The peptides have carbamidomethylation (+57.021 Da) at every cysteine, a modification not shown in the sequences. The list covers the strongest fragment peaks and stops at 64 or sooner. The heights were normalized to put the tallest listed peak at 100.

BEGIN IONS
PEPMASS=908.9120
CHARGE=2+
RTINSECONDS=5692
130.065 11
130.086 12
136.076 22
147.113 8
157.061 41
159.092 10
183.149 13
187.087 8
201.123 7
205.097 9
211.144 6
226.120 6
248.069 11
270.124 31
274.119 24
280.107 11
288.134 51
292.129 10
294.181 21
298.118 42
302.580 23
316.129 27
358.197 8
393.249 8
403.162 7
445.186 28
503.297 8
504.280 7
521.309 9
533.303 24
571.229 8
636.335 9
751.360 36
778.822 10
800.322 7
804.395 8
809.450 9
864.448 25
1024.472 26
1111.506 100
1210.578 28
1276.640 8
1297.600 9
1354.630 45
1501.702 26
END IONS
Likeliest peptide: EWFGSVSCLDDQVFK (very high, 99%)
Molecular formula: C82H117N19O26S; Monoisotopic mass: 1815.8138 Da; Precursor mass error: -2.4 ppm; Share of listed intensity explained: 69%; From protein: NADP-dependent D-sorbitol-6-phosphate dehydrogenase (KK1_021903, A0A151TMJ3); Location: 219-233
Peak annotations:
m/z 147.11: y1
m/z 294.18: y2
m/z 393.25: y3
m/z 521.31: y4
m/z 636.34: y5
m/z 751.36: y6
m/z 864.45: y7
m/z 1024.47: y8
m/z 1111.51: y9
m/z 1210.58: y10
m/z 1297.60: y11
m/z 1354.63: y12
m/z 1501.70: y13
m/z 316.13: b2
m/z 130.09: y1-NH3
m/z 503.30: y4-H2O
m/z 504.28: y4-NH3
m/z 298.12: b2-H2O
m/z 445.19: b3-H2O
m/z 288.13: a2
m/z 205.10: internal-FG
m/z 248.07: internal-SC
m/z 274.12: internal-CL
m/z 292.13: internal-FGS
m/z 159.09: immonium W

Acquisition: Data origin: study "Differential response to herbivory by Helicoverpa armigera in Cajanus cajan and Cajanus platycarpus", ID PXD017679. Sample from Cajanus cajan. Recorded for this sample: material: leaf. Digest: trypsin. These spectra were measured on Q Exactive HF.